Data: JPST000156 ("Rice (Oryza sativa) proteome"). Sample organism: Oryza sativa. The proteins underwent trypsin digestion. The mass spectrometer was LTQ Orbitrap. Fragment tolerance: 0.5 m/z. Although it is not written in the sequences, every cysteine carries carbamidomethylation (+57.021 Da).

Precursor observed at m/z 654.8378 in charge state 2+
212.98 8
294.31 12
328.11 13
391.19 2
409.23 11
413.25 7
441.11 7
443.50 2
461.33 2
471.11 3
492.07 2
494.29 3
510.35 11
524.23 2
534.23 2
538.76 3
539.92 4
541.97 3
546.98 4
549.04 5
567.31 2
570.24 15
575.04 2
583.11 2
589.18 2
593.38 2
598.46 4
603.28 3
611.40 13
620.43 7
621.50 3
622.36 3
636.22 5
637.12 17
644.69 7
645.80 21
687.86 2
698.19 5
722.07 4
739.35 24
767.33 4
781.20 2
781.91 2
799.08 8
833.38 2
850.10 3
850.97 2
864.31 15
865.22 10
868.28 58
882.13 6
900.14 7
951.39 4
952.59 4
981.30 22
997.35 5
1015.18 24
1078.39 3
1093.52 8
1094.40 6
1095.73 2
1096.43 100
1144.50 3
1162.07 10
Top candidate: LVDIEQTTDFK
Estimated probability: 99%
PTMs: none; Formula: C58H93N13O21; Theoretical neutral mass: 1307.6609 Da; Error: +0.1 ppm; Intensity explained: 67%; Backbone bonds with an ion: 8 of 10; From protein: Nuclear transcription factor Y subunit C-4 (NFYC4, Q655V5); Residues: 88-98; Protein's organism: Oryza sativa; Neutral mass: 1307.661 Da
Fragment assignments:
212.98  b2
294.31  y2
328.11  b3
391.19  y3-H2O
409.23  y3
413.25  a4
441.11  b4
510.35  y4
570.24  b5
611.40  y5
645.80  p-H2O++
698.19  b6
739.35  y6
781.20  b7-H2O
799.08  b7
868.28  y7
981.30  y8
997.35  b9-H2O
1015.18  b9
1078.39  y9-H2O
1096.43  y9
1144.50  b10-H2O